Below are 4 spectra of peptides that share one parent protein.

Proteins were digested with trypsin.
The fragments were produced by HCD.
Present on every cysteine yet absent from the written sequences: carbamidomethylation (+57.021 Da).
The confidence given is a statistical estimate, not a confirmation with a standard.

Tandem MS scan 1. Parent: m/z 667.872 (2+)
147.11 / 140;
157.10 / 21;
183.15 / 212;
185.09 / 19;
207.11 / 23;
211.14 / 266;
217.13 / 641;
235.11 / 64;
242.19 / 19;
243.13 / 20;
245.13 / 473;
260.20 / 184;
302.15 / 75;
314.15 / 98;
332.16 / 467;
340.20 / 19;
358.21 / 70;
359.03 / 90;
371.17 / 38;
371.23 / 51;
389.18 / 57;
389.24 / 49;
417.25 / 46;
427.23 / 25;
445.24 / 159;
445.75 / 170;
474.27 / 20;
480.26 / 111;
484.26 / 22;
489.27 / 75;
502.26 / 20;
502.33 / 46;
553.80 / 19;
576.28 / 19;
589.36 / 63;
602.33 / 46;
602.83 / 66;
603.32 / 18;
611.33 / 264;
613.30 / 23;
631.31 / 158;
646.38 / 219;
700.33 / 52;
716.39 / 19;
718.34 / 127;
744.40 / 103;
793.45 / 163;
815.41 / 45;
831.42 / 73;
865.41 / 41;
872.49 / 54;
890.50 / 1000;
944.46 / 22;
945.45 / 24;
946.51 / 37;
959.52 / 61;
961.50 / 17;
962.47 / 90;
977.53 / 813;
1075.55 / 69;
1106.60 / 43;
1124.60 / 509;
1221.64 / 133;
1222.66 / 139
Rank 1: IPFSPFGSLEIK (confidence 99%)
Peak annotations: y1+ 147.11 | y2+ 260.20 | y3+ 389.24 | y4+ 502.33 | y5+ 589.36 | y6+ 646.38 | y7+ 793.45 | y8+ 890.50 | y8++ 445.75 | y9+ 977.53 | y9++ 489.27 | y10+ 1124.60 | y11+ 1221.64 | y11++ 611.33 | b2+ 211.14 | b3+ 358.21 | b4+ 445.24 | b9+ 946.51 | b10+ 1075.55 | y2-H2O+ 242.19 | y3-H2O+ 371.23 | y8-H2O+ 872.49 | y9-H2O+ 959.52 | y9-H2O++ 480.26 | y10-H2O++ 553.80 | y11-H2O++ 602.33 | b3-H2O+ 340.20 | b4-H2O+ 427.23 | b8-H2O+ 815.41 | a2+ 183.15 | a4+ 417.25 | int. SP-CO 157.10 | int. SP 185.09 | int. FS-CO 207.11 | int. PF-CO 217.13 | int. FS 235.11 | int. LE 243.13 | int. PF 245.13 | int. PFG 302.15 | int. PFS-H2O 314.15 | int. PFS 332.16 | int. SPFG 389.18 | int. PFGSL 502.26 | int. PFSPF 576.28 | int. PFGSLE 631.31 | y11-H2O++ iso1 602.83

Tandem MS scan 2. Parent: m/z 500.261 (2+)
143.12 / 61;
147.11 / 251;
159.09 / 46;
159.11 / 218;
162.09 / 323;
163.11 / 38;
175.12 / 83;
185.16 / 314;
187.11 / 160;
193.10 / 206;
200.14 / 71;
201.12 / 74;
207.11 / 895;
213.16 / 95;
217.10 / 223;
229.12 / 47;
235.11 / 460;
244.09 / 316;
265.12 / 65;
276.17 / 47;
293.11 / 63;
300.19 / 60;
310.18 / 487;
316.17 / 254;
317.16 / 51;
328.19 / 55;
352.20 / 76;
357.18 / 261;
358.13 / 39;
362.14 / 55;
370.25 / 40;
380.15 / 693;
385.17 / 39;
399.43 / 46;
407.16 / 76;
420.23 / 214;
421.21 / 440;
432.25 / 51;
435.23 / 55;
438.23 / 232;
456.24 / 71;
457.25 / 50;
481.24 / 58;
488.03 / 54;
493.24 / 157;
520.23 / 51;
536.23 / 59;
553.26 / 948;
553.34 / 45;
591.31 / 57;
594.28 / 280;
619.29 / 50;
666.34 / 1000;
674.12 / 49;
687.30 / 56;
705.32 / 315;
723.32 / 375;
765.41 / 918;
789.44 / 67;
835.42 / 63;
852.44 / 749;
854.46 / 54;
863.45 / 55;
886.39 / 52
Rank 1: FSVIDQYK (confidence 99%)
Peak annotations: y1+ 147.11 | y2+ 310.18 | y3+ 438.23 | y4+ 553.26 | y5+ 666.34 | y6+ 765.41 | y7+ 852.44 | b2+ 235.11 | y3-H2O+ 420.23 | y3-NH3+ 421.21 | y4-NH3+ 536.23 | y7-NH3+ 835.42 | b2-H2O+ 217.10 | b3-H2O+ 316.17 | a2+ 207.11 | int. SV-CO 159.11 | int. VI-CO 185.16 | int. SV 187.11 | int. ID-CO 201.12 | int. VI 213.16 | int. ID 229.12 | int. DQ 244.09 | int. SVI 300.19 | int. VID 328.19 | int. IDQ 357.18 | int. VIDQ 456.24

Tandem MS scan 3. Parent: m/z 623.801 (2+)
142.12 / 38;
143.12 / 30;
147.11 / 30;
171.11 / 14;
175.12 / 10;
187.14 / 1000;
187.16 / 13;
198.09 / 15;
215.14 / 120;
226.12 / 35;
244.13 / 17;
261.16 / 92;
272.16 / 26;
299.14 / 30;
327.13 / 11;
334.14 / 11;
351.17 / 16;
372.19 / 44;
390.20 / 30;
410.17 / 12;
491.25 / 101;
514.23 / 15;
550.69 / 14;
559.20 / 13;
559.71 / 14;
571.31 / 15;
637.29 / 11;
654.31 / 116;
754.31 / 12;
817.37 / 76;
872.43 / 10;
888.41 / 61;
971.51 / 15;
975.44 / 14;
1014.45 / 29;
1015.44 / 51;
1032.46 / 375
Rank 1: TIGSAYYTENK (confidence 99%)
Peak annotations: y1+ 147.11 | y2+ 261.16 | y3+ 390.20 | y4+ 491.25 | y5+ 654.31 | y6+ 817.37 | y7+ 888.41 | y8+ 975.44 | y9+ 1032.46 | b2+ 215.14 | b3+ 272.16 | y2-NH3+ 244.13 | y3-H2O+ 372.19 | y5-NH3+ 637.29 | y9-H2O+ 1014.45 | y9-NH3+ 1015.44 | a2+ 187.14 | int. IG-CO 143.12 | int. IG 171.11 | int. YY-CO 299.14 | int. YY 327.13

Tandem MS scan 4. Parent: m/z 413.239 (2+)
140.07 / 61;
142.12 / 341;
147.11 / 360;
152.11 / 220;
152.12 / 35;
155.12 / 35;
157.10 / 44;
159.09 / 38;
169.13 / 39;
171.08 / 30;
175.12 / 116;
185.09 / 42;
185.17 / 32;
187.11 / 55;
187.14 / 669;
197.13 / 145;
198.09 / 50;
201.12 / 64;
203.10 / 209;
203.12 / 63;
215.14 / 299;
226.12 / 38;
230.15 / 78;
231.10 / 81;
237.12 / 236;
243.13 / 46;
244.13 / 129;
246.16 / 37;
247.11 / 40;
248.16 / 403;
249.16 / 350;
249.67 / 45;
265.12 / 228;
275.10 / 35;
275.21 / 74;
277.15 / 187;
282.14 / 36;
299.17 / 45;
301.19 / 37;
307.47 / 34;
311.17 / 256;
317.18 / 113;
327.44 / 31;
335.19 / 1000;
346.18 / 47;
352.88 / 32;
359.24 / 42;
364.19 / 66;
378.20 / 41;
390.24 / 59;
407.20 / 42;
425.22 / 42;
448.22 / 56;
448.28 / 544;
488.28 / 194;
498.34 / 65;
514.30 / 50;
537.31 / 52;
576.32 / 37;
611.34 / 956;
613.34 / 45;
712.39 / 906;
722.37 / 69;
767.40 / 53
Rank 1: LTYISTK (confidence 99%)
Peak annotations: y1+ 147.11 | y2+ 248.16 | y3+ 335.19 | y4+ 448.28 | y5+ 611.34 | y6+ 712.39 | b2+ 215.14 | b3+ 378.20 | y2-H2O+ 230.15 | y3-H2O+ 317.18 | b2-H2O+ 197.13 | a2+ 187.14 | int. IS 201.12 | int. TY-CO 237.12 | int. TY-H2O 247.11 | int. YI-CO 249.16 | int. TY 265.12 | int. YI 277.15 | int. YIS-H2O 346.18 | int. YIS 364.19

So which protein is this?
Putative Flp pilus-assembly TadG-like N-terminal domain-containing protein (Bd0148, Q6MRD9, Bdellovibrio bacteriovorus).

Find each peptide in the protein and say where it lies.
IPFSPFGSLEIK (386-397), TIGSAYYTENK (586-596), FSVIDQYK (618-625), LTYISTK (643-649).

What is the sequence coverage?
Covered: 38 of 739 residues = 5%.